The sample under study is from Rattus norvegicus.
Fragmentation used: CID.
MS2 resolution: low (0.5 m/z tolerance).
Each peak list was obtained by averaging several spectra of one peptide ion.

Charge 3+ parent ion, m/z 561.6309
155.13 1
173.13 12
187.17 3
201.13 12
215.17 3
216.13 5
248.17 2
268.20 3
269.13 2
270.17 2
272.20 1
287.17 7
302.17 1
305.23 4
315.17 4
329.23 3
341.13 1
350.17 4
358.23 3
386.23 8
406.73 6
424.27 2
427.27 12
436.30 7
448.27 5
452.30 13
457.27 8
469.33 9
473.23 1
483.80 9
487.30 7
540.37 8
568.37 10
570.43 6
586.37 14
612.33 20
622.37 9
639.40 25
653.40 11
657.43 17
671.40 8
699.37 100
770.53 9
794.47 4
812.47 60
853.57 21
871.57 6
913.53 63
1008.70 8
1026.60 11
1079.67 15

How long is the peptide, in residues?
16 amino acid residues.

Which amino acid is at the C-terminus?
Lysine, i.e. K.

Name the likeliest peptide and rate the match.
TVNTAVALTLSC[Carbamidomethyl]FGTK
Conf.: very high, 99%

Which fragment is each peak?
173.13 (a2) | 201.13 (b2) | 248.17 (y2) | 305.23 (y3) | 315.17 (b3) | 350.17 (y6²⁺) | 406.73 (y7²⁺) | 427.27 (b9-H2O²⁺) | 436.30 (b9²⁺) | 448.27 (y8-H2O²⁺) | 452.30 (y4) | 457.27 (y8²⁺) | 469.33 (b5-H2O) | 483.80 (b10-H2O²⁺) | 487.30 (b5) | 540.37 (y10-H2O²⁺) | 568.37 (b6-H2O) | 586.37 (b6) | 612.33 (y5) | 639.40 (b7-H2O) | 657.43 (b7) | 699.37 (y6) | 770.53 (b8) | 794.47 (y7-H2O) | 812.47 (y7) | 853.57 (b9-H2O) | 871.57 (b9) | 913.53 (y8) | 1026.60 (y9)